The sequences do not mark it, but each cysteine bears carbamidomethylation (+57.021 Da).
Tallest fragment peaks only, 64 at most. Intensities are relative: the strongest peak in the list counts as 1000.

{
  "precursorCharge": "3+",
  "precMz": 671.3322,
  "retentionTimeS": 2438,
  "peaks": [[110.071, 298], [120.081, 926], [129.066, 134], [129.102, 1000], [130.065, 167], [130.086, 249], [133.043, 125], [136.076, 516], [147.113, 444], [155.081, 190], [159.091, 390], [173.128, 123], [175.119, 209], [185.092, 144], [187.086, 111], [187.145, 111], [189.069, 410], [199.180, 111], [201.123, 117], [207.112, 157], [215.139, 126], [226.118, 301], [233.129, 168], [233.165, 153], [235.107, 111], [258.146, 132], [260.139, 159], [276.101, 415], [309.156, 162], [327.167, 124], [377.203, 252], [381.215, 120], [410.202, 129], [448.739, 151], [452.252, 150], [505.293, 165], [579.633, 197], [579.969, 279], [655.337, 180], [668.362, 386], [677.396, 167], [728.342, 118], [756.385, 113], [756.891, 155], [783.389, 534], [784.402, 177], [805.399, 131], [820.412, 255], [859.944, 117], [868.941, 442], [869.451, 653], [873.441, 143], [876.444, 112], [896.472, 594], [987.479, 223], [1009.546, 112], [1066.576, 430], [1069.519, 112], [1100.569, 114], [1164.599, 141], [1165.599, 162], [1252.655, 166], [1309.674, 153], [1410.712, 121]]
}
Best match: MGSPGATTGWGLLDYKTEK
How sure: firm, 99%
Alternative assignments: none
Modified residues: none; Calculated monoisotopic mass: 2010.9721 Da; Error: +1.3 ppm; Explained intensity: 65%; Bonds covered: 15 of 18; Stretches of unproven order: M1-G2, G5-A6, T17-E18
Peak annotations: {"int. GA": 129.066, "y1-H2O": 129.102, "y1-NH3": 130.086, "Y immonium": 136.076, "y1": 147.113, "int. PG": 155.081, "W immonium": 159.091, "int. SP": 185.092, "b2": 189.069, "int. PGA": 226.118, "y2-H2O": 258.146, "b3": 276.101, "int. PGAT": 327.167, "y3": 377.203, "y7++": 448.739, "y4": 505.293, "y16+++": 579.633, "y16+++ isotope": 579.969, "y11++": 655.337, "y5": 668.362, "y13++": 756.385, "y13++ isotope": 756.891, "y6": 783.389, "y15++": 820.412, "y16-H2O++": 859.944, "y16++": 868.941, "y16++ isotope": 869.451, "y7": 896.472, "y8": 1009.546, "y9": 1066.576, "y10": 1252.655, "y11": 1309.674, "y12": 1410.712}

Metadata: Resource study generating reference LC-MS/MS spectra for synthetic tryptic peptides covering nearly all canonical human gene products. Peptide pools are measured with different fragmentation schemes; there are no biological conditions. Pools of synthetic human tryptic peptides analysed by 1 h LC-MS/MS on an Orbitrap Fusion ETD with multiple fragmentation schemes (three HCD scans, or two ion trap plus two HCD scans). The sample: run type: standard. The spectra were recorded with HCD fragmentation. The sample consists of synthetic peptides.